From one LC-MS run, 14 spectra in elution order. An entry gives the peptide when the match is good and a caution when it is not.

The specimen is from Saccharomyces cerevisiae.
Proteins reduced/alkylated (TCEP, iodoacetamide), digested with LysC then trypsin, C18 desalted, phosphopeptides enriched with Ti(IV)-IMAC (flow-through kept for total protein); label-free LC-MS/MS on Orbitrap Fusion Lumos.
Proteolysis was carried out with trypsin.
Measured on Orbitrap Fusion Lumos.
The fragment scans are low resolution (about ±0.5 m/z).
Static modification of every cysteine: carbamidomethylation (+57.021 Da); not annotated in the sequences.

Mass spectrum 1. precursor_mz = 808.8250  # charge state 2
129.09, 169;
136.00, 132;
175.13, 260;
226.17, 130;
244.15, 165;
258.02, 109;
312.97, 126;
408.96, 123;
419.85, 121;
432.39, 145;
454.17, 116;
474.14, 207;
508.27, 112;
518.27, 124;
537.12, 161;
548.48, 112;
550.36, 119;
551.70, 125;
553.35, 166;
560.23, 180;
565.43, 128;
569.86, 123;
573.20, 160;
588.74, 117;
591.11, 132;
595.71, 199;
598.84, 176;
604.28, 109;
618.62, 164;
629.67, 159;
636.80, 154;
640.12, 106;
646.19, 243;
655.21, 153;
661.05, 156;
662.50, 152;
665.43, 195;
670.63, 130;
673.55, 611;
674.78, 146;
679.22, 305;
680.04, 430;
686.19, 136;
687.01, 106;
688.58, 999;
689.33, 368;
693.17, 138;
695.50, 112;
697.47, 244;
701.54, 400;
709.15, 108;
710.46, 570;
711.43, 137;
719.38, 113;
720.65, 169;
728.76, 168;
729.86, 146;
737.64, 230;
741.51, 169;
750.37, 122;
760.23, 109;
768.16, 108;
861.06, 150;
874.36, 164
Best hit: unassigned

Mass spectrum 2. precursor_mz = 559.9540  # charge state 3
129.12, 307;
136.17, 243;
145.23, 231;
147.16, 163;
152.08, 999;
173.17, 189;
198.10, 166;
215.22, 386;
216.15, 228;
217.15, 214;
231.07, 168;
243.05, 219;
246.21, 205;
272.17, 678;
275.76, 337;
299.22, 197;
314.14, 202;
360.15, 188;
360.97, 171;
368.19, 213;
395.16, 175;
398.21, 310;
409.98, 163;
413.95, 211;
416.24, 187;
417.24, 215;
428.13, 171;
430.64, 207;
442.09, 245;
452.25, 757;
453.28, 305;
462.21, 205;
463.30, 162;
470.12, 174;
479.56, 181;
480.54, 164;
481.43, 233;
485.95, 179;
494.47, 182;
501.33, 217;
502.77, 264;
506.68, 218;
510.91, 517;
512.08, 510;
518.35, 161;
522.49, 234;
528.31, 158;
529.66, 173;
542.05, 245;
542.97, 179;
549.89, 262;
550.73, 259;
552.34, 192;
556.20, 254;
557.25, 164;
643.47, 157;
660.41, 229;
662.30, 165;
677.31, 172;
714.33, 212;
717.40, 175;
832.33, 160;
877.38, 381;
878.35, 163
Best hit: KLSISNAASQQPT[+79.9663]PR
Confidence: 0.40
Identified fragments: y4-98 = 452.25; y2 = 272.17; y4^2 = 275.76; y7-98^2 = 398.21; b7 = 714.33; y9^2 = 518.35; b6 = 643.47

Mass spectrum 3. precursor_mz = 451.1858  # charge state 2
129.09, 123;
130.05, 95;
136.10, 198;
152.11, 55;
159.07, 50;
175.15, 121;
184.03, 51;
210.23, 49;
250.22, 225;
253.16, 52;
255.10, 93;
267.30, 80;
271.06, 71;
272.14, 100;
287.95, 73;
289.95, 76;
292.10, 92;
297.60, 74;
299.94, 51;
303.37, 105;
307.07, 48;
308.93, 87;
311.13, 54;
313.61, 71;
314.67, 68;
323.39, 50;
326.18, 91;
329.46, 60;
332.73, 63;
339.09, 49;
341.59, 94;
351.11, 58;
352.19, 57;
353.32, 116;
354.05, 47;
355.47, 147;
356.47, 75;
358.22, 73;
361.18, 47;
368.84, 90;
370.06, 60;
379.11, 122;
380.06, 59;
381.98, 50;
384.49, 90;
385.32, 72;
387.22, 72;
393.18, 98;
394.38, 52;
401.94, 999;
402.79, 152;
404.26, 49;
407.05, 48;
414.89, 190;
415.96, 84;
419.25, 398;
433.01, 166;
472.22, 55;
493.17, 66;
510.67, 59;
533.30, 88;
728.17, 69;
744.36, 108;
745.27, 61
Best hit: SS[+79.9663]NNPFR
Confidence: 0.30
Alternatives: S[+79.9663]SNNPFR (prob. 0.10)
The peaks do not settle the modification site.
Identified fragments (first sequence): p-98^2 = 401.94; y3 = 419.25; y1 = 175.15; b2 = 255.10; y4 = 533.30; y4^2 = 267.30; b3-98 = 271.06; b3-18 = 351.11

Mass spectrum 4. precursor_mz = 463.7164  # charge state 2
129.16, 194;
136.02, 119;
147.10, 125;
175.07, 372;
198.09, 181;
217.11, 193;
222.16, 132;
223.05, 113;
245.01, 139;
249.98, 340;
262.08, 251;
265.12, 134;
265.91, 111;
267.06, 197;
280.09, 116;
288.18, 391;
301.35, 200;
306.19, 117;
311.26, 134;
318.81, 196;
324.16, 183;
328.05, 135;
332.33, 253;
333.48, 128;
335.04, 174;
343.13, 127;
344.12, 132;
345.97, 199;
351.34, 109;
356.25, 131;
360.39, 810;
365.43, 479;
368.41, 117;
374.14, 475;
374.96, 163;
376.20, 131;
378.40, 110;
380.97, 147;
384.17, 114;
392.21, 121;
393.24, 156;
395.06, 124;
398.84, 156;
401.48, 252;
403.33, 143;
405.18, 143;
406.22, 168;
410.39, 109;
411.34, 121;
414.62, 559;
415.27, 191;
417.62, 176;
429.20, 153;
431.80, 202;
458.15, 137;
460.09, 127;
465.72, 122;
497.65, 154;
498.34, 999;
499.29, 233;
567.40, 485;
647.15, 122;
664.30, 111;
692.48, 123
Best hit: M[+15.9949]NS[+79.9663]PILR
Confidence: 0.70
Identified fragments: y4 = 498.34; p-98^2 = 414.62; y5-98 = 567.40; y2 = 288.18; y1 = 175.07; y4^2 = 249.98; b2 = 262.08; y4+i = 499.29; b3 = 429.20; b2-17 = 245.01

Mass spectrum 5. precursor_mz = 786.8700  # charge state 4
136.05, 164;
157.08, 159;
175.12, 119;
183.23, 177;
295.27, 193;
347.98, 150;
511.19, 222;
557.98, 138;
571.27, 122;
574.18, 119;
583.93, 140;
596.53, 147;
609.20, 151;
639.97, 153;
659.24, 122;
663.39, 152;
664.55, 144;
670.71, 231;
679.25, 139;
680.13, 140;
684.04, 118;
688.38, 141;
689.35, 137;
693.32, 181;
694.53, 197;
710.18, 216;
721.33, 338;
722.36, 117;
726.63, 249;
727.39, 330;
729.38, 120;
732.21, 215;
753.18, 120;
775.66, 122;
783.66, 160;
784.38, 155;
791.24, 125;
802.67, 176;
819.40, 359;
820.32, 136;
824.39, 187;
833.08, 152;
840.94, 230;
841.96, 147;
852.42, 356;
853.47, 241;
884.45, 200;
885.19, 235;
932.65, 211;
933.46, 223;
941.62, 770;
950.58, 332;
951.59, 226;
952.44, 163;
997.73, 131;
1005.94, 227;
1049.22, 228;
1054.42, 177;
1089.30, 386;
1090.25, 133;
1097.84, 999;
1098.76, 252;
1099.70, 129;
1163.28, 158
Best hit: unassigned

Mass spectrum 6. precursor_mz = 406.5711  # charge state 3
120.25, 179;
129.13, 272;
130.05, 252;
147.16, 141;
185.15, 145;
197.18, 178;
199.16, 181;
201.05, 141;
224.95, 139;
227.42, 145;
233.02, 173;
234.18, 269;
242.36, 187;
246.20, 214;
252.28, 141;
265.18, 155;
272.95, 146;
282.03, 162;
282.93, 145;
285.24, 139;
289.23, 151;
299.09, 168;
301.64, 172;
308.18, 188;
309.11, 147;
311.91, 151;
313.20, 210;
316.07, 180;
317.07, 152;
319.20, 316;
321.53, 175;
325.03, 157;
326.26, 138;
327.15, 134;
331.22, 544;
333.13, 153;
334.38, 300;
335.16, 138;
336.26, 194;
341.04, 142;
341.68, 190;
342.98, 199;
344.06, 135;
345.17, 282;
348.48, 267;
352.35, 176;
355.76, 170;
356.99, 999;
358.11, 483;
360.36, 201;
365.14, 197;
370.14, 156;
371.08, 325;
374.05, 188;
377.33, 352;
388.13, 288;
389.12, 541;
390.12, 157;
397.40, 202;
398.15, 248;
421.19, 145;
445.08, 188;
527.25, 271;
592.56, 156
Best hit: KLGVEVFNPSK
Confidence: 0.75
Identified fragments: y3 = 331.22; b5 = 527.25; y2 = 234.18; b4 = 398.15; y4 = 445.08; b3 = 299.09; y1 = 147.16

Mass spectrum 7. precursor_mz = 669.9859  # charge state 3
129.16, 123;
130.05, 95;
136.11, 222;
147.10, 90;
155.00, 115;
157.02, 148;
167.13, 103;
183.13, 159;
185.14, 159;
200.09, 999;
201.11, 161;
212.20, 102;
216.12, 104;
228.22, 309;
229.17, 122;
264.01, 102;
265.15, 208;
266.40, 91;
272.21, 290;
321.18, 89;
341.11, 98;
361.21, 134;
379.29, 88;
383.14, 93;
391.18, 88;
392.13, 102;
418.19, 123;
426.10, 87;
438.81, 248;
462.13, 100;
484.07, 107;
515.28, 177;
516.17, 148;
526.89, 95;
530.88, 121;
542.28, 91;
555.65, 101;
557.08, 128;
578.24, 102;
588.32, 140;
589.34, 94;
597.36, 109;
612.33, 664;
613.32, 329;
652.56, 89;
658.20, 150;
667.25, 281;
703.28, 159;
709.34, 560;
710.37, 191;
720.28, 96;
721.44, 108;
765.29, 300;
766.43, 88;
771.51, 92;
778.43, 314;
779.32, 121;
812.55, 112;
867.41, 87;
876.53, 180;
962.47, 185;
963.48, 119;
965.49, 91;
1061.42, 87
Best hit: no peptide assigned

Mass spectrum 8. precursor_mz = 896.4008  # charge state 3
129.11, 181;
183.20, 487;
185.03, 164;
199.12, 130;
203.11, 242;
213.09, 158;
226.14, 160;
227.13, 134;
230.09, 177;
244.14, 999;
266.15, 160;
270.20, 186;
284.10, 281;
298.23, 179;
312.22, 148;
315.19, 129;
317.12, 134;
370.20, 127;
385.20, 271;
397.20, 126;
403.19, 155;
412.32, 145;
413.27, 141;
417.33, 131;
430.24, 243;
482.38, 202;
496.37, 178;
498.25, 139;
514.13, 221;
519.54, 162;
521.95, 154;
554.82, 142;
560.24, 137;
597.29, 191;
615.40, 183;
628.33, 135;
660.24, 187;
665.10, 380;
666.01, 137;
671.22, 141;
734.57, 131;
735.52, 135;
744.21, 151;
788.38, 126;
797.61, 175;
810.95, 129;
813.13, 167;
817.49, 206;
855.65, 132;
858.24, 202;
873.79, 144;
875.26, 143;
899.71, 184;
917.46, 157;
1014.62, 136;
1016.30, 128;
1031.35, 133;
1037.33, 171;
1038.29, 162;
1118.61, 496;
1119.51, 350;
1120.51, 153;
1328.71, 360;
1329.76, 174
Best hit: unassigned

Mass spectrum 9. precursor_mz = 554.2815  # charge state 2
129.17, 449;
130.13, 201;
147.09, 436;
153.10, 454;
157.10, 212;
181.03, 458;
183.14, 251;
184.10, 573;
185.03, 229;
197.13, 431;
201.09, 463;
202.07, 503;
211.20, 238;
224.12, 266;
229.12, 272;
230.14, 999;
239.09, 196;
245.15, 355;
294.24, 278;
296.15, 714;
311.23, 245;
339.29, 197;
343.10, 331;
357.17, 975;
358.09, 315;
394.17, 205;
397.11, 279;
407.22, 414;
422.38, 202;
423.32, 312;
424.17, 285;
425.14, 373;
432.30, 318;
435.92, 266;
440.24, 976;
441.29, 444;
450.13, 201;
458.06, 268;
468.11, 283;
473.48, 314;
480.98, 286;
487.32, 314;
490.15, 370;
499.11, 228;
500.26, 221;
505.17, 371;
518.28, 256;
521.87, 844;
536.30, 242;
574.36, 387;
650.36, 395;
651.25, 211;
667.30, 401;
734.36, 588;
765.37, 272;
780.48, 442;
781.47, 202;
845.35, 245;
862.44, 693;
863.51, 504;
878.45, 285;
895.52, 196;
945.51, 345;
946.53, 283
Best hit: NDLNLT[+79.9663]PLK
Confidence: 0.85
Modifications: phosphorylation on T6 | Chemical formula: C45H79N12O18P | Calculated monoisotopic mass: 1106.5373 Da | Error: +10.1 ppm | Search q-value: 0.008 | Protein match: Ino eighty subunit 1 (IES1, P43579) | Location: 562-570
Identified fragments: b2 = 230.14; y3 = 357.17; a2 = 202.07; y1-18 = 129.17; y7-98 = 780.48; y1 = 147.09; y6-98 = 667.30; p-98^2 = 505.17; b3 = 343.10; y3+i = 358.09; y7 = 878.45; y6 = 765.37; y7-98+i = 781.47; y3-18 = 339.29; y8-98 = 895.52

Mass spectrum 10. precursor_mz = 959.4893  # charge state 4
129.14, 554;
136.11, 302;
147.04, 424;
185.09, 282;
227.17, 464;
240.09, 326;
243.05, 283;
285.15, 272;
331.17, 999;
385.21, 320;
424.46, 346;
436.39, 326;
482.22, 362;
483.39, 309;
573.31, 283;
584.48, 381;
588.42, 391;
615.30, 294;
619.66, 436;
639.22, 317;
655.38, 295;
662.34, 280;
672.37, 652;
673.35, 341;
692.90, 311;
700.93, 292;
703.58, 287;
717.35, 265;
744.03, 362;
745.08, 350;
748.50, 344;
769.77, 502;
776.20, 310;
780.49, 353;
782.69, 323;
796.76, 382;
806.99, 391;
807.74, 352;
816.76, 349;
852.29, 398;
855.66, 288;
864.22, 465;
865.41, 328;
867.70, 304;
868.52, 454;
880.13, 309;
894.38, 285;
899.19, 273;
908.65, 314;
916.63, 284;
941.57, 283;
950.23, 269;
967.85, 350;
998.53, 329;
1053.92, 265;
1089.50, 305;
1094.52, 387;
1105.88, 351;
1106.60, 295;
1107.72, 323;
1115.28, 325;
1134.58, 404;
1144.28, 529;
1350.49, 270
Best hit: no peptide assigned

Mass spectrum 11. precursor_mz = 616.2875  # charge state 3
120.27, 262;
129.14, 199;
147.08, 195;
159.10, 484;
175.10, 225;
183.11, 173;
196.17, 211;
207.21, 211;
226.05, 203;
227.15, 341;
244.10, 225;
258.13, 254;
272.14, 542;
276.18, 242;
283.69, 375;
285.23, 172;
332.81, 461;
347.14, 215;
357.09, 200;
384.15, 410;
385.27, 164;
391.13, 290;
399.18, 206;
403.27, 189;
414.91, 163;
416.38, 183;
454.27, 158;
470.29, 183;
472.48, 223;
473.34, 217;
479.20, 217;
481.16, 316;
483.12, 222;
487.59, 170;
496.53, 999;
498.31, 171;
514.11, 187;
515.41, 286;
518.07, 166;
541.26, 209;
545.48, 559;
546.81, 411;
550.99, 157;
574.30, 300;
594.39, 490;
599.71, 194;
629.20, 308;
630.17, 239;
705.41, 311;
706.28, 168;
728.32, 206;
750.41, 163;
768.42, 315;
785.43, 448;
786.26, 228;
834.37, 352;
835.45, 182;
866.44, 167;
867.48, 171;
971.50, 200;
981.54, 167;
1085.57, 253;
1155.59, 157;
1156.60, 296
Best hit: unknown

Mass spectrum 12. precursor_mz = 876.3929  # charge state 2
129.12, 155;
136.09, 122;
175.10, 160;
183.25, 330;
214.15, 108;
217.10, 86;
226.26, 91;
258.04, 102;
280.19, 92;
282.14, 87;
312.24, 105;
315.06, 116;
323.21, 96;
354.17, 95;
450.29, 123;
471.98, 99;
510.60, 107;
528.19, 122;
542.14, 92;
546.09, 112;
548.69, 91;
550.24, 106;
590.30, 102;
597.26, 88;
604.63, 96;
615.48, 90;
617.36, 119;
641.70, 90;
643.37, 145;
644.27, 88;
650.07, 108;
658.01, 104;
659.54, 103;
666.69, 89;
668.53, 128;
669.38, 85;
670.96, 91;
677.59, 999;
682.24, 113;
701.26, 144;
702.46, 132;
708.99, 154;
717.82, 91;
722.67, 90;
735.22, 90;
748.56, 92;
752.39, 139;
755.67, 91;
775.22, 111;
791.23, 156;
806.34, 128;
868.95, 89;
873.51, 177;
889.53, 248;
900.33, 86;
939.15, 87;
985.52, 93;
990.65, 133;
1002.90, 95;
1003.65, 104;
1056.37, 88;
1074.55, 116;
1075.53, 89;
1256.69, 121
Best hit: unknown

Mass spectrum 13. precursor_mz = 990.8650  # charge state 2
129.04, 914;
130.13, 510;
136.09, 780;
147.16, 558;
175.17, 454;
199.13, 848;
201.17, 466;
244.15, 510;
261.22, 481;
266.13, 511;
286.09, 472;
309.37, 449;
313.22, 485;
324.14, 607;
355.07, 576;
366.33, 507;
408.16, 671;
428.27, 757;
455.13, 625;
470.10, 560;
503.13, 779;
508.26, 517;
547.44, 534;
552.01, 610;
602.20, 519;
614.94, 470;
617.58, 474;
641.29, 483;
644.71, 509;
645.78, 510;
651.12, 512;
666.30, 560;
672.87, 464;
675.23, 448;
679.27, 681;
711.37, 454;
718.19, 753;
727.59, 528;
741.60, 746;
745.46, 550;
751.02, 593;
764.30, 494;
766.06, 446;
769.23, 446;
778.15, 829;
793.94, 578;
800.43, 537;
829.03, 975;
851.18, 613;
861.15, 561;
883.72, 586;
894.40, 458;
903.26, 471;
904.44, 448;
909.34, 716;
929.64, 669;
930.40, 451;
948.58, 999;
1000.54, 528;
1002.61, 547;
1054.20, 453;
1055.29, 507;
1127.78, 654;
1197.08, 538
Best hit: not identified

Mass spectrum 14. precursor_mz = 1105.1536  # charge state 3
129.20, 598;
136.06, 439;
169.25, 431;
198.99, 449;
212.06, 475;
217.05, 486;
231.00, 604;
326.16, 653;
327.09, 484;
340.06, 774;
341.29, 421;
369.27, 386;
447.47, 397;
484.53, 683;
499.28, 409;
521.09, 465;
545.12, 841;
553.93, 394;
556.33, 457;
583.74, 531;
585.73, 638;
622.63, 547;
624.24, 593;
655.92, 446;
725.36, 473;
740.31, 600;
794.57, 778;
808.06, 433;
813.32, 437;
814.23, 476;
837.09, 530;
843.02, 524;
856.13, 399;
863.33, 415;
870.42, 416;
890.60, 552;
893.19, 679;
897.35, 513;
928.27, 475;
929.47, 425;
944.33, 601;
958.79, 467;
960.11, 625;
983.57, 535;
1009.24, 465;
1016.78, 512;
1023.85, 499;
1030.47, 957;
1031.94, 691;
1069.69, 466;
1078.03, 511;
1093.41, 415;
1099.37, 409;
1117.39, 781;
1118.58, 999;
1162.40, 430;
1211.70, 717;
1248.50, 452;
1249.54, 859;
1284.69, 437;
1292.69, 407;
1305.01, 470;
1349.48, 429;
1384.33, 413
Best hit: unknown